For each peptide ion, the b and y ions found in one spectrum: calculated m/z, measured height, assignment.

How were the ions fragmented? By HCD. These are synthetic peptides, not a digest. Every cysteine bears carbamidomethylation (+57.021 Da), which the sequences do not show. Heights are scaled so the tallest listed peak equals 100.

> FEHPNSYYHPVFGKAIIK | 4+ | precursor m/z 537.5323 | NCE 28
[147.113 27] y1
[222.663 2] y4^2+
[260.197 17] y2
[277.118 19] b2
[286.710 1] y5^2+
[313.140 5] b5^2+
[315.221 1] y6^2+
[356.656 2] b6^2+
[370.566 8] y10^3+
[373.281 5] y3
[388.755 2] y7^2+
[414.177 67] b3
[424.920 5] y11^3+
[438.188 2] b7^2+
[444.318 20] y4
[457.875 2] b11^3+
[479.275 2] y12^3+
[486.816 88] y9^2+
[555.345 27] y10^2+
[572.413 2] y5
[578.651 100] y15^3+
[588.249 25] b9^2+
[592.283 4] b15^3+
[624.337 64] y16^3+
[629.434 10] y6
[629.977 9] b16^3+
[636.775 3] b10^2+
[636.877 19] y11^2+
[667.351 19] y17^3+
[667.672 30] b17^3+
[686.309 11] b11^2+
[712.305 12] b6
[718.408 10] y12^2+
[759.844 8] b12^2+
[761.924 21] y13^2+
[776.503 38] y7
[788.354 10] b13^2+
[818.946 17] y14^2+
[852.402 8] b14^2+
[867.472 23] y15^2+
[875.368 12] b7
[875.571 5] y8
[887.920 5] b15^2+
[972.624 29] y9
[1038.432 23] b8
[1175.490 2] b9

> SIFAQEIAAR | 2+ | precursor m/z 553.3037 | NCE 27
[175.119 7] y1
[201.123 66] b2
[246.156 11] y2
[317.193 24] y3
[344.193 19] y6^2+
[348.192 33] b3
[379.711 4] y7^2+
[419.229 9] b4
[430.277 25] y4
[453.246 52] y8^2+
[509.788 1] y9^2+
[547.287 2] b5
[559.320 43] y5
[676.330 3] b6
[687.378 61] y6
[758.416 66] y7
[789.414 1] b7
[860.451 1] b8
[905.484 100] y8
[931.488 1] b9

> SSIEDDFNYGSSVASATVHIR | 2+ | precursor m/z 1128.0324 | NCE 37
[175.071 7] b2
[175.119 36] y1
[288.155 7] b3
[288.203 17] y2
[417.198 11] b4
[425.262 39] y3
[524.330 11] y4
[625.378 18] y5
[696.415 21] y6
[783.447 31] y7
[854.484 51] y8
[953.553 21] y9
[1040.585 34] y10
[1127.617 25] y11
[1184.638 100] y12
[1347.702 43] y13
[1461.745 29] y14
[1608.813 14] y15

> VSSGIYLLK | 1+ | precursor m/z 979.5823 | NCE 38
[147.113 76] y1
[187.108 38] b2
[260.197 100] y2
[331.161 66] b4
[373.281 39] y3
[444.245 59] b5
[536.344 46] y4
[607.309 27] b6
[720.393 6] b7

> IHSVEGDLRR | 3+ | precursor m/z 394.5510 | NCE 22
[175.119 2] y1
[222.656 57] y3^2+
[251.150 21] b2
[280.169 1] y4^2+
[308.680 5] y5^2+
[338.182 2] b3
[373.201 1] y6^2+
[422.735 5] y7^2+
[437.251 1] b4
[444.304 1] y3
[466.251 100] y8^2+
[504.267 1] b9^2+
[534.781 15] y9^2+
[566.293 1] b5
[616.353 1] y5
[623.315 1] b6
[738.342 9] b7
[745.395 1] y6

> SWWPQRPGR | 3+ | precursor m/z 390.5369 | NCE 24
[175.119 2] y1
[274.119 15] b2
[307.180 1] y5^2+
[329.193 2] y3
[355.706 48] y6^2+
[448.746 100] y7^2+
[460.198 1] b3
[541.786 5] y8^2+
[613.353 1] y5
[710.406 1] y6

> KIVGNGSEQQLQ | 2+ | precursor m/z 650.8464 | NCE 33
[147.076 100] y1
[242.186 7] b2
[260.160 44] y2
[328.690 1] b7^2+
[341.255 17] b3
[388.219 3] y3
[393.211 4] b8^2+
[398.276 2] b4
[457.241 10] b9^2+
[512.319 3] b5
[516.278 1] y4
[521.270 9] b10^2+
[569.341 3] b6
[577.812 3] b11^2+
[656.373 7] b7
[785.415 15] b8
[913.474 17] b9
[960.438 1] y9
[1041.532 25] b10
[1059.506 1] y10
[1154.616 9] b11

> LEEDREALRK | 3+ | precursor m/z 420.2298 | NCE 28
[147.113 1] y1
[243.134 8] b2
[244.171 1] y4^2+
[322.156 1] b5^2+
[386.677 1] b6^2+
[386.743 4] y6^2+
[416.298 1] y3
[444.257 9] y7^2+
[487.335 1] y4
[508.778 70] y8^2+
[556.788 1] b9^2+
[573.299 100] y9^2+
[616.378 1] y5
[843.384 1] b7

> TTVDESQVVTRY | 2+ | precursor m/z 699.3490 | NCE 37
[182.081 1] y1
[203.103 63] b2
[302.171 1] b3
[338.182 17] y2
[417.198 10] b4
[439.230 37] y3
[538.298 56] y4
[546.241 2] b5
[633.273 1] b6
[637.367 46] y5
[765.425 32] y6
[852.457 83] y7
[981.500 58] y8
[1096.527 100] y9
[1195.595 48] y10
[1296.643 3] y11

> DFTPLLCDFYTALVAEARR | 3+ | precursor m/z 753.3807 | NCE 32
[175.119 18] y1
[201.632 2] y3^2+
[263.103 49] b2
[301.672 1] y5^2+
[351.206 1] y6^2+
[364.150 17] b3
[402.257 8] y3
[407.748 1] y7^2+
[443.267 1] y8^2+
[461.203 1] b4
[493.791 3] y9^2+
[531.300 2] y4
[574.287 1] b5
[575.322 6] y10^2+
[602.337 6] y5
[648.857 51] y11^2+
[701.405 3] y6
[706.370 22] y12^2+
[786.385 69] y13^2+
[814.489 3] y7
[842.927 87] y14^2+
[885.526 3] y8
[899.469 35] y15^2+
[947.996 100] y16^2+
[986.574 4] y9
[998.520 8] y17^2+
[1149.637 3] y10
[1296.706 4] y11
[1411.733 1] y12
[1557.729 1] b13
[1571.763 1] y13